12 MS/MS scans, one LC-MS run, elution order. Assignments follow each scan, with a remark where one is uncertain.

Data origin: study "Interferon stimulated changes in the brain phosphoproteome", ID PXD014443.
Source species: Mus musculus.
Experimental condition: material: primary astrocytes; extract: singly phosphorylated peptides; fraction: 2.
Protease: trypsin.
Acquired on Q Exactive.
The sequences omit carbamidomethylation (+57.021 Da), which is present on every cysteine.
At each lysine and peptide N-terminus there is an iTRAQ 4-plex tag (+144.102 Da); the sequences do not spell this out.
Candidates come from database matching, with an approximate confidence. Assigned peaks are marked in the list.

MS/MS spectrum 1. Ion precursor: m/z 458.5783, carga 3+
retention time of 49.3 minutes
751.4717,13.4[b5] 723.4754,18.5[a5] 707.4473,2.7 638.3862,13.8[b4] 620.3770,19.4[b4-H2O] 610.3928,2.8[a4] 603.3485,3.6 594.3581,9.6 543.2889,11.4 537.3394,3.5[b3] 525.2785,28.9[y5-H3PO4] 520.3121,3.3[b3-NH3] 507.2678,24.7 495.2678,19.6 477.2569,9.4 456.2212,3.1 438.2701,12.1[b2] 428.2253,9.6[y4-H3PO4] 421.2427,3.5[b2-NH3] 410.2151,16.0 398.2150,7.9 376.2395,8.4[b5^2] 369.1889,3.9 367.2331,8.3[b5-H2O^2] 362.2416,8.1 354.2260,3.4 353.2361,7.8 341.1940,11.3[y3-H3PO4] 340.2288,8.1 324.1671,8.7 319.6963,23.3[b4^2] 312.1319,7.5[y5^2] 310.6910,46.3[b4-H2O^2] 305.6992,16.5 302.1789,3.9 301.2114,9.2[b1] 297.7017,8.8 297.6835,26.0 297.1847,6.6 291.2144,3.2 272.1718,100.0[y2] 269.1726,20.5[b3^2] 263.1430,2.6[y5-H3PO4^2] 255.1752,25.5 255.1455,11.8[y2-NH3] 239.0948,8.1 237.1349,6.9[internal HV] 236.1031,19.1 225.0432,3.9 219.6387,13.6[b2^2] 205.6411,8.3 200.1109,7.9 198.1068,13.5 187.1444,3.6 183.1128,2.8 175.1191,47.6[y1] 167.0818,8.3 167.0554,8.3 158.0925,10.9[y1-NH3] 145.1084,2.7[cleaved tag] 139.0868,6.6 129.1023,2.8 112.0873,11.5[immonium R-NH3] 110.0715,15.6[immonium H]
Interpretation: RHVTLPSS[Phospho]PR
Probability correct: 0.95
Could also be: none
Chemical formula: C53[13C]3H97N19[15N]O18P; From protein: E3 ubiquitin-protein ligase UBR4 (Ubr4, A2AN08)

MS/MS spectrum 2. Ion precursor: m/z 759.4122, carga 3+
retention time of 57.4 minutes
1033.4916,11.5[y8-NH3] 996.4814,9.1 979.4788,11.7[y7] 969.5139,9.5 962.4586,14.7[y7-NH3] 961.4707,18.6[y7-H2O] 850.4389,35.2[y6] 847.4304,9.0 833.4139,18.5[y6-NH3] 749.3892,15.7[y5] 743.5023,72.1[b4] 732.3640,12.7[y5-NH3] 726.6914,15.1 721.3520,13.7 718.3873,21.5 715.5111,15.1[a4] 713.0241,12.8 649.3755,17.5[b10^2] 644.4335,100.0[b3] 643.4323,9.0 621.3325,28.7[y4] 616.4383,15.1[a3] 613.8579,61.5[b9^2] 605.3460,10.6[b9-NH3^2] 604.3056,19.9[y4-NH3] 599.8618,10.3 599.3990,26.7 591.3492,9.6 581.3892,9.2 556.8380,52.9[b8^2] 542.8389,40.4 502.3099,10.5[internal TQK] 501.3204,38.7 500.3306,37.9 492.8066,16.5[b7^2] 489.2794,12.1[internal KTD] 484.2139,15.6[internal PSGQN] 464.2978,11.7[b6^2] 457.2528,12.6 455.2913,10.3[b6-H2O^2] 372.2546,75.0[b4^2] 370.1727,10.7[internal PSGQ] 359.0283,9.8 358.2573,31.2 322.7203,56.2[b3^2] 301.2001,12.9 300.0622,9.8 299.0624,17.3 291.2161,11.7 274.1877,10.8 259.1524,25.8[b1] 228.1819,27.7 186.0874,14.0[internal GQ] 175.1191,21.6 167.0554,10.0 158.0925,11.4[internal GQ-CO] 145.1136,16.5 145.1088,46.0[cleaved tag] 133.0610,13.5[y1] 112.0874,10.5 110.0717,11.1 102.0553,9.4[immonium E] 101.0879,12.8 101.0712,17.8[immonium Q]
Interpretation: NLKVPSGQNAETQKTDN
Probability correct: 0.99
Could also be: none
Chemical formula: C87[13C]9H162N27[15N]3O33; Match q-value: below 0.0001; From protein: N-alpha-acetyltransferase 50 (Naa50, Q6PGB6)

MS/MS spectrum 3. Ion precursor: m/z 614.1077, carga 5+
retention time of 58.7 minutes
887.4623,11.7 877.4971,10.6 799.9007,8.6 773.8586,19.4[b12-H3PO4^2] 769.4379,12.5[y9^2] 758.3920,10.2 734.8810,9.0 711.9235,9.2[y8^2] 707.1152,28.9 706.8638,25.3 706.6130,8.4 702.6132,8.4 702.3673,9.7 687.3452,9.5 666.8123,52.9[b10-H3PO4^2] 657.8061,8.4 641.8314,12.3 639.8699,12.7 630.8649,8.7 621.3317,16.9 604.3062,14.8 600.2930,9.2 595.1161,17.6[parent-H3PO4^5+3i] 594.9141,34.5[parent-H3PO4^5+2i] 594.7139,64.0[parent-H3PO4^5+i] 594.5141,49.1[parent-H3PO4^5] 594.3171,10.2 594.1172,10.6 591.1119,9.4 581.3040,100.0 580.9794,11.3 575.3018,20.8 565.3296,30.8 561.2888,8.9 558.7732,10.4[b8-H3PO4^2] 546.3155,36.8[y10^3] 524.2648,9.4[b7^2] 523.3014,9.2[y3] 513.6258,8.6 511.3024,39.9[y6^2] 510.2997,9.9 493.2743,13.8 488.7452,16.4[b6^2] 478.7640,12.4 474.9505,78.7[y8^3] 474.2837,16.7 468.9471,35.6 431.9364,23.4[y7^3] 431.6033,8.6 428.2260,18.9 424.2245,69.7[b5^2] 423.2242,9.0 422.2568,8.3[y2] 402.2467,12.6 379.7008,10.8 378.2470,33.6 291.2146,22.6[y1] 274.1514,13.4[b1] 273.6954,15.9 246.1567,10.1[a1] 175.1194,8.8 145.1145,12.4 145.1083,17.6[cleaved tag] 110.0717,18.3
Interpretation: EGKEDEAS[Phospho]TDVDEKPKETMK
Probability correct: 0.80
Could also be: EGKEDEAST[Phospho]DVDEKPKETMK 0.15
From protein: Monocarboxylate transporter 1 (Slc16a1, P53986)

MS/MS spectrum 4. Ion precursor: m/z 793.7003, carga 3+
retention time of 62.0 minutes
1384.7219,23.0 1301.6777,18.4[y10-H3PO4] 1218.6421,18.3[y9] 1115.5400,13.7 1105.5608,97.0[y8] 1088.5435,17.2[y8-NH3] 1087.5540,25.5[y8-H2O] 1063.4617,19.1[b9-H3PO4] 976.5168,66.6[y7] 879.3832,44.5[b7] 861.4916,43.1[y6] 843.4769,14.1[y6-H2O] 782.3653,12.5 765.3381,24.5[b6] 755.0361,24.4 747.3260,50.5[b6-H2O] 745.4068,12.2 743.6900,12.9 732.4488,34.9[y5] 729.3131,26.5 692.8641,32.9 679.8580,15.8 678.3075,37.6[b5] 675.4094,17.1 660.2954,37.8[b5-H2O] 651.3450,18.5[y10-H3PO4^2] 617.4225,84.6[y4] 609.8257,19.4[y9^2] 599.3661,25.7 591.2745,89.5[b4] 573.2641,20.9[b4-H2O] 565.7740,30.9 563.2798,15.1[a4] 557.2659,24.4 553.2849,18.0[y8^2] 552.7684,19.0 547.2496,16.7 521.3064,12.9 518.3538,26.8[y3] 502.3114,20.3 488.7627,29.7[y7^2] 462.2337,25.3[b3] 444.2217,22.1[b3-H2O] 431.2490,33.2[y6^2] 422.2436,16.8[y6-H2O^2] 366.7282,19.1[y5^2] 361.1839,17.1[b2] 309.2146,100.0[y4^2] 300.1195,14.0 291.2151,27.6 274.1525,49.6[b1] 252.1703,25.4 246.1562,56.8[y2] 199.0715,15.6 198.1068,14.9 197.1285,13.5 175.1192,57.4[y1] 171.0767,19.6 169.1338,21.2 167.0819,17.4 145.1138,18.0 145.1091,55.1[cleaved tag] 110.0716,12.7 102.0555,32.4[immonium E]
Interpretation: ESTESSNTT[Phospho]IEDEDVKAR
Probability correct: 0.95
Could also be: none
Chemical formula: C87[13C]6H156N25[15N]2O43P; From protein: Calcium/calmodulin-dependent protein kinase type II subunit delta (Camk2d, Q6PHZ2)

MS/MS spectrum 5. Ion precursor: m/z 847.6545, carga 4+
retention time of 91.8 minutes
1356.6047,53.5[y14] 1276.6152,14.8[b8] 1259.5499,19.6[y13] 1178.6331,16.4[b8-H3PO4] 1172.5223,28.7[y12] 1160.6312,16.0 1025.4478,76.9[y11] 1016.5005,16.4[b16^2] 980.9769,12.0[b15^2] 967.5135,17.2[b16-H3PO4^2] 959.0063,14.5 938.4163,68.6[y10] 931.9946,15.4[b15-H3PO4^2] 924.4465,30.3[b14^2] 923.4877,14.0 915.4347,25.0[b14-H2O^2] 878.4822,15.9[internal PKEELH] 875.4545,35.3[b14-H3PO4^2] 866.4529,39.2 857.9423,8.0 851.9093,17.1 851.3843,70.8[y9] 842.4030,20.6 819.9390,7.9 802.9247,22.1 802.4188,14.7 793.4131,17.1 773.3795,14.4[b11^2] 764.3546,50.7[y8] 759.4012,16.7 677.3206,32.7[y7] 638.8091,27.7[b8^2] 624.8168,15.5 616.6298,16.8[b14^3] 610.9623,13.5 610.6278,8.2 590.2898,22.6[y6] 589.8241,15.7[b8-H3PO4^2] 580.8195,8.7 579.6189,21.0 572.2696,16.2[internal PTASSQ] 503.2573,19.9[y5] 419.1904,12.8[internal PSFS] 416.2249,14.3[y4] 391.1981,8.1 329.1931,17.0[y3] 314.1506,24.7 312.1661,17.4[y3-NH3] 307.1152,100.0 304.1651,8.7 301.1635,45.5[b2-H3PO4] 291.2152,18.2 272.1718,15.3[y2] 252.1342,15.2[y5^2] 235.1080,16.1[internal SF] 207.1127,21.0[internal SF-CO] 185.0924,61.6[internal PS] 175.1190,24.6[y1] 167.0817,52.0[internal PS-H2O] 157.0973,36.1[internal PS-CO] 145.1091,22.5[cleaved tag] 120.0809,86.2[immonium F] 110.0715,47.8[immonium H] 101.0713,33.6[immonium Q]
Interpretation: SS[Phospho]PKEELHPTASSQLAPSFSSSSSSSSGPR
Probability correct: 0.70
Could also be: S[Phospho]SPKEELHPTASSQLAPSFSSSSSSSSGPR 0.30
From protein: Signal-induced proliferation-associated 1-like protein 1 (Sipa1l1, Q8C0T5)

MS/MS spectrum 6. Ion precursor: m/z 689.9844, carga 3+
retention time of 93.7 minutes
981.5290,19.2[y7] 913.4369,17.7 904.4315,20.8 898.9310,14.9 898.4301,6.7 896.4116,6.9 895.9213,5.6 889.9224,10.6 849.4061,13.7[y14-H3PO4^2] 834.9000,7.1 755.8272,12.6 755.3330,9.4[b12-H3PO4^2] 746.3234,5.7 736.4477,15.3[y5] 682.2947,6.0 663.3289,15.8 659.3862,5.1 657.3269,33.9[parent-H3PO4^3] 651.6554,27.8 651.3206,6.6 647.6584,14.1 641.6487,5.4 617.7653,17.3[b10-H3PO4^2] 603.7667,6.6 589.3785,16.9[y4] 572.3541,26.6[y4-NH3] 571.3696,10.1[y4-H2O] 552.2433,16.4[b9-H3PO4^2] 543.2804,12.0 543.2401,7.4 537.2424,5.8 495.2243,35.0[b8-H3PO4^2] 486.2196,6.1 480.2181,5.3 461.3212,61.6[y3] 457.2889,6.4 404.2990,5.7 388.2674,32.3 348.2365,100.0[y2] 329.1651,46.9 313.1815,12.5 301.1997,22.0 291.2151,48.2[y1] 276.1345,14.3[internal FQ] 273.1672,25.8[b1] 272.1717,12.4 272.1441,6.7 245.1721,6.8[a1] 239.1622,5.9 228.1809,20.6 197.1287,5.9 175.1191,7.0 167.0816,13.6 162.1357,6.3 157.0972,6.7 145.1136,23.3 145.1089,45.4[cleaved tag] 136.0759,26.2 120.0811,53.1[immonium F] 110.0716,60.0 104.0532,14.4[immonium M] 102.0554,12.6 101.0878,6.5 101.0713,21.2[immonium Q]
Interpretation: QS[Phospho]SSSRDDNMFQIGK
Probability correct: 0.35
Could also be: QSS[Phospho]SSRDDNMFQIGK 0.25; QSSS[Phospho]SRDDNMFQIGK 0.20; QSSSS[Phospho]RDDNMFQIGK 0.15
From protein: Activated RNA polymerase II transcriptional coactivator p15 (Sub1, P11031)

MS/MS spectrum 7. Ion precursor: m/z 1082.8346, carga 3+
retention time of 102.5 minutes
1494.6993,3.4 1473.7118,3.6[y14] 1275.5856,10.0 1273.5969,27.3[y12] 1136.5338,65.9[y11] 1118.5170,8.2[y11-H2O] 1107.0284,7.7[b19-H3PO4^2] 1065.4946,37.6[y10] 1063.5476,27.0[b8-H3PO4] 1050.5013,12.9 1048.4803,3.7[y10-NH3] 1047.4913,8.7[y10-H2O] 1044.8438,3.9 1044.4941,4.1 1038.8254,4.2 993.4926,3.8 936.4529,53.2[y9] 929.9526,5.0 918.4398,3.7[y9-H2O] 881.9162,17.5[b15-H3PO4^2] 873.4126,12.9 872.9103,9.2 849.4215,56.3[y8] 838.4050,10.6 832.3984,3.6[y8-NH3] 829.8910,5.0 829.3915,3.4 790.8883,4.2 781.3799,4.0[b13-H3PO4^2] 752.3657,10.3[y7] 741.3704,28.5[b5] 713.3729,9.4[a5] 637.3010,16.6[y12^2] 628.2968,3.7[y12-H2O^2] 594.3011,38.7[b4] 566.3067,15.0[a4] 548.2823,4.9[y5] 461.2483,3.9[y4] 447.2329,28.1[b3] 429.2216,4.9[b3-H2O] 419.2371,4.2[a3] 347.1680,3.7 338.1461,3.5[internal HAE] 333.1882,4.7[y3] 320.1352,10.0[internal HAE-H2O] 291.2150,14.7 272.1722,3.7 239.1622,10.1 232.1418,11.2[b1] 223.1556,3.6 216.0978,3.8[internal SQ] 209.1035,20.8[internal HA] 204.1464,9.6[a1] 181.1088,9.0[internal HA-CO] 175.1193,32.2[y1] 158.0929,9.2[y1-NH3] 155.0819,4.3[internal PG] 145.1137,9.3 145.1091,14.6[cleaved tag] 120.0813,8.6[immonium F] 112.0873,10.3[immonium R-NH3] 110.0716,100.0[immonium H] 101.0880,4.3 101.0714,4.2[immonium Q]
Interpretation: SSQFFPRS[Phospho]PSANENSLHAESPGFSQASR
Probability correct: 0.90
Could also be: SSQFFPRSPS[Phospho]ANENSLHAESPGFSQASR 0.05
Chemical formula: C133[13C]3H205N41[15N]O49P; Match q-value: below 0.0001; From protein: F-BAR and double SH3 domains protein 2 (Fchsd2, Q3USJ8)

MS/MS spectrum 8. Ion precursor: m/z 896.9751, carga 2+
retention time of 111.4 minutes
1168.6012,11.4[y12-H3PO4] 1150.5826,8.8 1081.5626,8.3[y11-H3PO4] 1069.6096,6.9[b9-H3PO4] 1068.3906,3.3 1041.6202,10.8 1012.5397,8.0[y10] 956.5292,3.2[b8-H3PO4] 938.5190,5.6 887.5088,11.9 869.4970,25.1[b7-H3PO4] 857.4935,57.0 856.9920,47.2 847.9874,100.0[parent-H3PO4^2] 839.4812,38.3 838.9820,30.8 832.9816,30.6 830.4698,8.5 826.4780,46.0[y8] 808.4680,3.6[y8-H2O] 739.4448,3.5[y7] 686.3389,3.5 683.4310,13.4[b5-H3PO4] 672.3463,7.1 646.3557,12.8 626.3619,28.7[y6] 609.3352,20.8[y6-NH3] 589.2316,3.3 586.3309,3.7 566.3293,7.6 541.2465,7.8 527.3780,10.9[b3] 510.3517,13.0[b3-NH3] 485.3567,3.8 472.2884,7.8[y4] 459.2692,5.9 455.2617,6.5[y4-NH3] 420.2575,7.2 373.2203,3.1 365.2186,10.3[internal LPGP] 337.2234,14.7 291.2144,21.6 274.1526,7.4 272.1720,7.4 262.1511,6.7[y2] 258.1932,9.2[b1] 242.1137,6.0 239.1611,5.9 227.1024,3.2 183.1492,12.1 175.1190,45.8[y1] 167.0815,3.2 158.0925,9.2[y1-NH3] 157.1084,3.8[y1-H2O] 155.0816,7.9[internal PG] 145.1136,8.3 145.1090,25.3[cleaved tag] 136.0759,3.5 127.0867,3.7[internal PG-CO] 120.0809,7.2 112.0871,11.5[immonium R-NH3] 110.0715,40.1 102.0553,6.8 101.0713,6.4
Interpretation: LLRSS[Phospho]ADSLPGPISR
Probability correct: 0.90
Could also be: LLRS[Phospho]SADSLPGPISR 0.05
Chemical formula: C71[13C]3H130N22[15N]O26P; From protein: Nuclear receptor coactivator 5 (Ncoa5, Q91W39)

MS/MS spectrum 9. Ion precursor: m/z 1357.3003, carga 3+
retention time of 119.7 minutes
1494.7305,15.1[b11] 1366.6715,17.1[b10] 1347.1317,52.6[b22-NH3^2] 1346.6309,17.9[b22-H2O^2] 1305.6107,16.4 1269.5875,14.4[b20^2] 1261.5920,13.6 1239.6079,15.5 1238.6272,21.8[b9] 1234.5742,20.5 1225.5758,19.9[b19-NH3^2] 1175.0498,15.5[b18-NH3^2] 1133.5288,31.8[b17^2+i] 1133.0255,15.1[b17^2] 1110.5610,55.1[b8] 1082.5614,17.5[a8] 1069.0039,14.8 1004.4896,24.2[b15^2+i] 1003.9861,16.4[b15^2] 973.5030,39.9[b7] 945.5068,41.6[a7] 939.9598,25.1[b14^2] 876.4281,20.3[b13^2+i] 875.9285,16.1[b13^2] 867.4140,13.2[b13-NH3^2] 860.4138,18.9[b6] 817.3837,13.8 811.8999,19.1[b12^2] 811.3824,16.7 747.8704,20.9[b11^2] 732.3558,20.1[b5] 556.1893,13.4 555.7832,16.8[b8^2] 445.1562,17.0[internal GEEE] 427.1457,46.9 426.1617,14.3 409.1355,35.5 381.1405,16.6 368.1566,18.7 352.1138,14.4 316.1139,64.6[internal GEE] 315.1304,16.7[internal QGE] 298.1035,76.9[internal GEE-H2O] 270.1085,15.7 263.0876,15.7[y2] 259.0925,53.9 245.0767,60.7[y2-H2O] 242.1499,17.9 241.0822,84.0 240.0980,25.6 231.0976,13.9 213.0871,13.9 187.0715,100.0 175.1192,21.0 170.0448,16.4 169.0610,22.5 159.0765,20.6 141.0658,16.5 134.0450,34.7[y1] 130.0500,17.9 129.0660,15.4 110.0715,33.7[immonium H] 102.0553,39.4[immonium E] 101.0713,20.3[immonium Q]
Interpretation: RAACEQLHQQQQQQQEETTAATLLLQGEEEGEED
Probability correct: 0.90
Could also be: none
Chemical formula: C162[13C]3H265N50[15N]O67S; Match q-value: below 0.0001; From protein: Transcriptional activator protein Pur-alpha (Pura, P42669)

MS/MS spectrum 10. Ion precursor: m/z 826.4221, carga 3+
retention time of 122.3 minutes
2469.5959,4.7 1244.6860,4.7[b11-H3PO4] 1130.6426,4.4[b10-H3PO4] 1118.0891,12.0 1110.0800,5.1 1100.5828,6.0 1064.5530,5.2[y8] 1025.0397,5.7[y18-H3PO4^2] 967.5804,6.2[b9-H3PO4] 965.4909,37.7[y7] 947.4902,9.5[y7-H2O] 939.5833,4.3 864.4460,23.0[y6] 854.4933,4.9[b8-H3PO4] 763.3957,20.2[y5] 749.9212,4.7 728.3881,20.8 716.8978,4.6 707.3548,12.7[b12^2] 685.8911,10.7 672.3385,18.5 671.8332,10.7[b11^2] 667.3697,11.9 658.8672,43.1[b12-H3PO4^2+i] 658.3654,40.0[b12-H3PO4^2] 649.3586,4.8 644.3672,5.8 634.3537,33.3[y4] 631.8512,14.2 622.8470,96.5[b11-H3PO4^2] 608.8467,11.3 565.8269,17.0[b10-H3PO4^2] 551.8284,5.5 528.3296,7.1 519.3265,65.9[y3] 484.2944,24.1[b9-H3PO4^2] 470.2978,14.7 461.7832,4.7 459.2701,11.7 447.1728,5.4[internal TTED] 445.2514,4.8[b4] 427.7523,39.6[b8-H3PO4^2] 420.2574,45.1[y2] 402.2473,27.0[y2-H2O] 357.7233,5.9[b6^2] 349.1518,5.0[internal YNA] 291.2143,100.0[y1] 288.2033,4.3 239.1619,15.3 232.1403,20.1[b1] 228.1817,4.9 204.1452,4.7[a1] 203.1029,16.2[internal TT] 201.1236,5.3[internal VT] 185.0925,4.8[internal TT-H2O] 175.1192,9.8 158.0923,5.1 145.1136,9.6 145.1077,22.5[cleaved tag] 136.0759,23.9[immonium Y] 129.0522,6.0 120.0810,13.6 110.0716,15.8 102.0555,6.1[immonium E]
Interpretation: SVGGIRAS[Phospho]LYNAVTTEDVEK
Probability correct: 0.99
Could also be: none
Chemical formula: C98[13C]6H174N27[15N]2O38P; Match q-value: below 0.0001; From protein: Phosphoserine aminotransferase (Psat1, Q99K85)

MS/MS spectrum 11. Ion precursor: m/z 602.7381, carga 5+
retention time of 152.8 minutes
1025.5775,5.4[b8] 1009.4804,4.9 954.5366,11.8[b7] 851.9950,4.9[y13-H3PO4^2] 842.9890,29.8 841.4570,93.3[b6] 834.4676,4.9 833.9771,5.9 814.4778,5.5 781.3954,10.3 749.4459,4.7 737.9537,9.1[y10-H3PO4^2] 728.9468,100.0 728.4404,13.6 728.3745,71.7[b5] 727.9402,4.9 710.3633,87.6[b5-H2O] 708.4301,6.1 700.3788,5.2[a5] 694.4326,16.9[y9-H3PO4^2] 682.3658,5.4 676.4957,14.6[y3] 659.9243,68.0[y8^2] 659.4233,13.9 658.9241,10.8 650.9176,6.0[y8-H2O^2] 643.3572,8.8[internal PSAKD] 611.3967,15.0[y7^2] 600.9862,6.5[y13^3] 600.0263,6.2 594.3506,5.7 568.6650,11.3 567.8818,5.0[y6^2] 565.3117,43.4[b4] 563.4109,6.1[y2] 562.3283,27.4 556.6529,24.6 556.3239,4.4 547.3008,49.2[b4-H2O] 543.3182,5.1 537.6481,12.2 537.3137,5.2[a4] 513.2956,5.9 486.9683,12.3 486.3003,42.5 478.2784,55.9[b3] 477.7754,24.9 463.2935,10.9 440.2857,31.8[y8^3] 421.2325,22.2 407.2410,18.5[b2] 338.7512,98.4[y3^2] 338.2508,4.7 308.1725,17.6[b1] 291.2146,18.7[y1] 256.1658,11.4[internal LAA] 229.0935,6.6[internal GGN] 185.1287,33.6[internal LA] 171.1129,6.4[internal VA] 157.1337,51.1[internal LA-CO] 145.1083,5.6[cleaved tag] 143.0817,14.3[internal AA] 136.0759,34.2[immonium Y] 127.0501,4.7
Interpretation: YVASYLLAALGGNSS[Phospho]PSAKDIKK
Probability correct: 0.95
Could also be: none
Chemical formula: C122[13C]12H222N31[15N]4O40P

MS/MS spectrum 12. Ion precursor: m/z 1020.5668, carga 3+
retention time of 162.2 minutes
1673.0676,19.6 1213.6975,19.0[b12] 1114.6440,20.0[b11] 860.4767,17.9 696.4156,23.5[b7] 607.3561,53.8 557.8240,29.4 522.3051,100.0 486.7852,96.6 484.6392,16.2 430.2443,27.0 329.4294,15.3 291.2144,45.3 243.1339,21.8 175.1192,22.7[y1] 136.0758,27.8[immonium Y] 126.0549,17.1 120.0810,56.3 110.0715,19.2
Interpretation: VGAGAPVYLAAVLEYLTAEILELAGNAAR
Probability correct: 0.60
Could also be: none